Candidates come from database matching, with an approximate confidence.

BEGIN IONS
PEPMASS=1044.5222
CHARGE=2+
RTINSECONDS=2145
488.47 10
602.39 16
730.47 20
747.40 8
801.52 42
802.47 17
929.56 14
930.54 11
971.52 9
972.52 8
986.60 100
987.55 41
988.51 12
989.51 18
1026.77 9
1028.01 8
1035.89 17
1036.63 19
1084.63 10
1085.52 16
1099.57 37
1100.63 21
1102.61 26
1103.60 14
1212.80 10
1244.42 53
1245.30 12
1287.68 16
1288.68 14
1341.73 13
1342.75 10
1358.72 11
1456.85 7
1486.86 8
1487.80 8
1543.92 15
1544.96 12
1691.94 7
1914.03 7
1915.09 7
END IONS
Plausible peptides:
- SPVNFSDELLGQAQNALER | high, 99%
Modifications: none
Chemical formula: C89H142N26O32
Calculated monoisotopic mass: 2087.0283 Da
Error: +0.7 ppm
Intensity explained: 81%
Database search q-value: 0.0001
Protein match: Cysteine--tRNA ligase (cysS, A0AAC9QVI0)
Residues: 298-316
Protein's organism: Eubacterium limosum
Measured neutral mass: 2087.030 Da
Assigned peaks: [(488.47, "y4"), (602.39, "y5 +N"), (730.47, "y6 +Q"), (801.52, "y7 +A"), (929.56, "y8 +Q"), (986.60, "y9 +G"), (1099.57, "y10 +L"), (1212.80, "y11 +L"), (1341.73, "y12 +E"), (1456.85, "y13 +D"), (1543.92, "y14 +S"), (747.40, "b7"), (989.51, "b9 +EL"), (1102.61, "b10 +L"), (1287.68, "b12 +GQ"), (1358.72, "b13 +A"), (1486.86, "b14 +Q"), (1914.03, "b18"), (971.52, "b9-H2O"), (1084.63, "b10-H2O"), (1085.52, "b10-NH3"), (1035.89, "p-H2O++"), (802.47, "y7 isotope"), (987.55, "y9 isotope"), (1100.63, "y10 isotope"), (1103.60, "b10 isotope"), (1288.68, "b12 isotope"), (1342.75, "y12 isotope"), (1487.80, "b14 isotope"), (1544.96, "y14 isotope"), (1915.09, "b18 isotope")]

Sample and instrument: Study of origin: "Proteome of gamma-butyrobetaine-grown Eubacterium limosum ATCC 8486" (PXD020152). Source species: Eubacterium limosum. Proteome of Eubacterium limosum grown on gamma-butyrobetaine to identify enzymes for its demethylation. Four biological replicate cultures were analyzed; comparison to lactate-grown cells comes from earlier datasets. Recorded for this sample: strain: ATCC 8486; genome: CP019962.1; material: cells; treatment: gamma-butyrobetaine as growth substrate; dose: 50 mM; medium: defined anaerobic low salt medium. Digestion protease: trypsin. The instrument was Orbitrap Fusion. Fragment m/z values are accurate only to about 0.5.